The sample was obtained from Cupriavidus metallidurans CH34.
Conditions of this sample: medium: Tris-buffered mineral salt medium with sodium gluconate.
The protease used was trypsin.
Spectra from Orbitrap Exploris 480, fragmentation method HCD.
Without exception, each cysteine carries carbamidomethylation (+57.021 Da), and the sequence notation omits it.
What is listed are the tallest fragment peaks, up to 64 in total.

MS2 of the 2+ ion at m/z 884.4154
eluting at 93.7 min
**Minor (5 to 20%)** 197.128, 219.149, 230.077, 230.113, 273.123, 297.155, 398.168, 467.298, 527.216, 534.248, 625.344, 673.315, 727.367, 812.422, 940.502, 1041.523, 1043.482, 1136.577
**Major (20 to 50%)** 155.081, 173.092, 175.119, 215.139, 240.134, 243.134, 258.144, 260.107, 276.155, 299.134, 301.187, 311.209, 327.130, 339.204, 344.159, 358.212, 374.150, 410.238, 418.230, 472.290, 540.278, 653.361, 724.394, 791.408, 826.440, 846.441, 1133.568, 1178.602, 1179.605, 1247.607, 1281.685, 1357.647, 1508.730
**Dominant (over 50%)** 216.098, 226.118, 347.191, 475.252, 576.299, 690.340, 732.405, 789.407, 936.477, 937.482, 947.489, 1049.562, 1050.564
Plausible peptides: {"MQNFNWTNPYPTVR": "99%"}
Calculated monoisotopic mass: 1766.8199 Da | Share of listed intensity explained: 21% | Bonds covered: 9 of 13 | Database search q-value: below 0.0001 | Measured neutral mass: 1766.816 Da
Matched peaks: 175.12 -> y1 | 260.11 -> b2 | 358.21 -> y3-NH3 | 374.15 -> b3 | 472.29 -> y4 | 732.41 -> y6 | 846.44 -> y7 | 947.49 -> y8 | 1133.57 -> y9 | 1247.61 -> y10 | 1508.73 -> y12
Probable second peptide in the scan: GEKPGAIASQTSDNLELFVNTGAAEK (3+, m/z 883.11): 276.16 -> y2 | 347.19 -> y3 | 418.23 -> y4 | 475.25 -> y5 | 540.28 -> b6 | 576.30 -> y6 | 653.36 -> b7 | 690.34 -> y7 | 724.39 -> b8 | 789.41 -> y8 | 936.48 -> y9 | 1049.56 -> y10 | 1178.60 -> y11